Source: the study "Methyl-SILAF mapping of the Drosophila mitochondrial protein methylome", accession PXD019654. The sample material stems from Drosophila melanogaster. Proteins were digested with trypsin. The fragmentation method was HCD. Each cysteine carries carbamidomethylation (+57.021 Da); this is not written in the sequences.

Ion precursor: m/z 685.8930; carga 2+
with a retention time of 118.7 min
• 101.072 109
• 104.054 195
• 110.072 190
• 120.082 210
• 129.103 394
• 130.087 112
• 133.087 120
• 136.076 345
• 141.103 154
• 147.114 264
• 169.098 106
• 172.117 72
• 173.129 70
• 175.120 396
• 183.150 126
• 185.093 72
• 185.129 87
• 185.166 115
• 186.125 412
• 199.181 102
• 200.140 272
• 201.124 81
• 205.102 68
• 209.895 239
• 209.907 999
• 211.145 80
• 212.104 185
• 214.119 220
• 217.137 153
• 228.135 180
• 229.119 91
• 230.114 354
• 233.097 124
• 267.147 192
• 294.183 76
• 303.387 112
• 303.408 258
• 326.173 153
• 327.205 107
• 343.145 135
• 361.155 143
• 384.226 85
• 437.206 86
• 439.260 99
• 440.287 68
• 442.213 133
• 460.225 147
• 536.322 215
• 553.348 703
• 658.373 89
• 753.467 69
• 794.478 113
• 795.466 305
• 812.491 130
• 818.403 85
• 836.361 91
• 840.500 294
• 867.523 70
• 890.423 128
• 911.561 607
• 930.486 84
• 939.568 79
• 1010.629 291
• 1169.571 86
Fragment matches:
147.114	y(1)
812.491	y(7)
911.561	y(8)
1010.629	y(9)
230.114	b(3)
361.155	b(4)
460.225	b(5)
129.103	y(1)-H2O
130.087	y(1)-NH3
794.478	y(7)-H2O
795.466	y(7)-NH3
212.104	b(3)-H2O
343.145	b(4)-H2O
442.213	b(5)-H2O
101.072	a(2)
326.173	int. PLD
327.205	int. VVQ
439.260	int. PLDL
104.054	imm(M)
Candidate sequences:
1) GATMVVQPLDLVK (prob. 0.90)
PTMs: none | Elemental formula: C61H107N15O18S | Calculated mass: 1369.7639 Da | Mass error: +5.5 ppm | Source protein: Mitochondrial 2-oxoglutarate/malate carrier protein (Dmel\CG1907, Q9VAJ9) | Location: 30-42 | Protein's organism: Drosophila melanogaster | Residues the ladder does not order: G1-T3, Q7-V12